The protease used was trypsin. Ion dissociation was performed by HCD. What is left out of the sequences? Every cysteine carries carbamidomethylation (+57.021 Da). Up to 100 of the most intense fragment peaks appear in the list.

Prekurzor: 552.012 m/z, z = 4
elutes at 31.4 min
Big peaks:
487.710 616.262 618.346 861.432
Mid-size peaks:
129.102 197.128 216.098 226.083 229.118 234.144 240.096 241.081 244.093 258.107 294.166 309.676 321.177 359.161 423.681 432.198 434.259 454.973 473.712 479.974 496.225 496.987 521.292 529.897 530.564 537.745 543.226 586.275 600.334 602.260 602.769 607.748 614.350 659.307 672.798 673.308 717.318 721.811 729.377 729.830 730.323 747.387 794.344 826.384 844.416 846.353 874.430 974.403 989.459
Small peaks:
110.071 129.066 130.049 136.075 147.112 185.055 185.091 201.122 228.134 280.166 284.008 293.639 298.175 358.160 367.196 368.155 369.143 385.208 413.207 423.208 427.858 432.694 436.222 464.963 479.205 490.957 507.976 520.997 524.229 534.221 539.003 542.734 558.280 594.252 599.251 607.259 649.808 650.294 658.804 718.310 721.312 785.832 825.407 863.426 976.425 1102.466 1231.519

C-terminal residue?
The residue is lysine (K).

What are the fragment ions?
147.112: y1, 234.144: y2, 321.177: y3, 434.259: y4, 521.292: y5, 618.346: y6, 309.676: y6^2, 747.387: y7, 861.432: y8, 294.166: b2, 423.208: b3, 586.275: b4, 293.639: b4^2, 717.318: b5, 359.161: b5^2, 846.353: b6, 423.681: b6^2, 974.403: b7, 487.710: b7^2, 1102.466: b8, 368.155: b8^3, 1231.519: b9, 616.262: b9^2, 672.798: b10^2, 729.830: b11^2, 794.344: b12^2, 529.897: b12^3, 129.102: y1-H2O, 600.334: y6-H2O, 729.377: y7-H2O, 844.416: y8-NH3, 479.205: b7-NH3^2, 542.734: b8-H2O^2, 543.226: b8-NH3^2, 607.259: b9-H2O^2, 607.748: b9-NH3^2, 721.312: b11-NH3^2, 785.832: b12-NH3^2, 558.280: a4, 185.091: PS internal, 201.122: SL internal, 216.098: NE-CO internal, 226.083: NE-H2O internal, 228.134: IN internal, 240.096: EQ-H2O internal, 244.093: NE internal, 258.107: EQ internal, 280.166: PSL-H2O internal, 298.175: PSL internal, 385.208: PSLS internal, 110.071: immonium H, 136.075: immonium Y, 721.811: b11-NH3^2+i

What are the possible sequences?
#1 HREYMEQQEINEPSLSSK, probability 0.99

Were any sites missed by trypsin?
1, namely after R2.

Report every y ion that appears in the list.
y1, y2, y3, y4, y5, y6, y7 and y8.